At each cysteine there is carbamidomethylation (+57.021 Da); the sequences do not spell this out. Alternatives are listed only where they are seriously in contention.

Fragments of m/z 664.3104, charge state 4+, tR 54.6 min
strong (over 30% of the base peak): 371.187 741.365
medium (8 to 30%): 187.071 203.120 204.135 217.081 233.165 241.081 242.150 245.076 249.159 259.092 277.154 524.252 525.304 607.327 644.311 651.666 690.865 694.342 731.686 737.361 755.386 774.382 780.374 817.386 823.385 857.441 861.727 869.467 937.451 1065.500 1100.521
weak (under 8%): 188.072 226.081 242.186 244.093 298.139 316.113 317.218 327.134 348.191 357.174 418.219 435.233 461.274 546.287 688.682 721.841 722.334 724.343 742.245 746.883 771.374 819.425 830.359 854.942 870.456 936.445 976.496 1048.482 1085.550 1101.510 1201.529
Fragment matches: 418.22 is y3; 644.31 is y5; 741.37 is y6; 371.19 is y6^2; 869.47 is y7; 435.23 is y7^2; 690.87 is y12^2; 755.39 is y13^2; 819.43 is y14^2; 976.50 is y17^2; 694.34 is y18^3; 737.36 is y19^3; 780.37 is y20^3; 823.39 is y21^3; 861.73 is y22^3; 187.07 is b2; 316.11 is b3; 724.34 is y6-17; 217.08 is DE-28 internal; 226.08 is EN-18 internal; 241.08 is EE-18 internal; 242.19 is LK internal; 244.09 is EN internal; 245.08 is DE internal; 259.09 is EE internal; 298.14 is EPA internal; 188.07 is b2+i
Assignment: ADEEEENEAKEPAETLKPPEGWR
Reliability: very strong
Also possible: none found
Modifications: none | Calculated monoisotopic mass: 2653.2144 Da | Organism: Homo sapiens | Precursor neutral mass: 2653.212 Da | Order not fixed by the main ion series: N7-A9, P12-L16, P19-E20, G21-R23

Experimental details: The sample material stems from Homo sapiens. The sample: strain: K562; treatment: none (nuclear proteome); extract: nuclear extract, FASP digest; method: label-free, SAX fractionation; fraction: SAX pH 3. The protease here was trypsin. The fragmentation method was HCD.